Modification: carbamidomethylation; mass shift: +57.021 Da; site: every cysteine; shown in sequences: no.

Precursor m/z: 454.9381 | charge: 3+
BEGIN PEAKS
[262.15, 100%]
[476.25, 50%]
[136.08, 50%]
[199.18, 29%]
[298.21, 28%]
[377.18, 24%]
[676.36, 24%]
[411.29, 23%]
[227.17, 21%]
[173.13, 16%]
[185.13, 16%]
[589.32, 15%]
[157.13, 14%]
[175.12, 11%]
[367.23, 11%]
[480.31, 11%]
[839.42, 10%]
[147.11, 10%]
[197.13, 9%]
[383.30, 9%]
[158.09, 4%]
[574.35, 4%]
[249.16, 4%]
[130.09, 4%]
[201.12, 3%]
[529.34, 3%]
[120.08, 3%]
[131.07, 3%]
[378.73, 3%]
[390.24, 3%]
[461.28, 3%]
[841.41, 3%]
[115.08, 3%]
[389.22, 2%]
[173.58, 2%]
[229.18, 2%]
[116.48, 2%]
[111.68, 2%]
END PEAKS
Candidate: LLAILYSIVDSR
Certainty: very strong
Elemental formula: C63H107N15O18 | Monoisotopic mass: 1361.7919 Da | Precursor error: +0.5 ppm | Bond coverage: 10 of 11 | Taxon: Homo sapiens | Order taken from the database: none
Assigned peaks: Imm-Y 136.08 | internal LA-CO 157.13 | y1-NH3 158.09 | internal SI-CO 173.13 | y1 175.12 | internal LA 185.13 | a2 199.18 | internal SI 201.12 | b2 227.17 | y2 262.15 | b3 298.21 | y3 377.18 | a4 383.30 | internal ILY 390.24 | b4 411.29 | internal AILY 461.28 | y4 476.25 | y5 589.32 | y6 676.36 | y7 839.42

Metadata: Species: Homo sapiens. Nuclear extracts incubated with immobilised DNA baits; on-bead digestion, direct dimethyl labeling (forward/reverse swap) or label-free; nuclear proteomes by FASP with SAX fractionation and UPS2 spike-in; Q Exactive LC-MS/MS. Experimental condition: strain: K562; treatment: none (nuclear proteome); extract: nuclear extract, FASP digest; method: label-free, SAX fractionation; fraction: SAX pH 3. Proteolysis was carried out with trypsin. The spectra were recorded with HCD fragmentation.